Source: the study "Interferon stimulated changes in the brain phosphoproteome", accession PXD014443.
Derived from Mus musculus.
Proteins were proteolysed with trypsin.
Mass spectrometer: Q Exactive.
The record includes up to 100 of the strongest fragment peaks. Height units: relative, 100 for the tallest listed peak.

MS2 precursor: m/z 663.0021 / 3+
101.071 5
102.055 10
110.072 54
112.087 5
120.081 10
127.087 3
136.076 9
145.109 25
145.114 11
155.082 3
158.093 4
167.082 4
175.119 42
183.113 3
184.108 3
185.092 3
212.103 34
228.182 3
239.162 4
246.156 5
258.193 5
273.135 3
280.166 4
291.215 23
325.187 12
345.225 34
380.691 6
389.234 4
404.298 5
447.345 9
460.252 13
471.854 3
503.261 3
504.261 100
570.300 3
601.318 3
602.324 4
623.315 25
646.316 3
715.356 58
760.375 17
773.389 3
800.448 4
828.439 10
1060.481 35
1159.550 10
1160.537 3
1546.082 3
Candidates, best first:
1) (+144.10)-IMDPNIVGNEHYDVAR: near certain, 99%
Elemental formula: C83[13C]3H135N24[15N]O27S
Precursor error: +4.7 ppm
Protein: ATP synthase F(1) complex catalytic subunit beta, mitochondrial (Atp5f1b, P56480)
Location: 407-422
Protein's organism: Mus musculus
Measured neutral mass: 1985.984 Da
Order not fixed by the main ion series: G8-E10
Fragment ions:
504.261 b3
715.356 b5
110.072 immonium H
175.119 y1
1060.481 y9
345.225 y3
212.103 internal PN
145.109 tag ion
623.315 y5
760.375 y6
460.252 y4
325.187 internal PNI
828.439 b6
1159.550 y10
102.055 immonium E
136.076 immonium Y
380.691 y6++
112.087 immonium R-NH3
246.156 y2
258.193 b1
158.093 y1-NH3
800.448 a6
389.234 b2
184.108 internal PN-CO
601.318 b4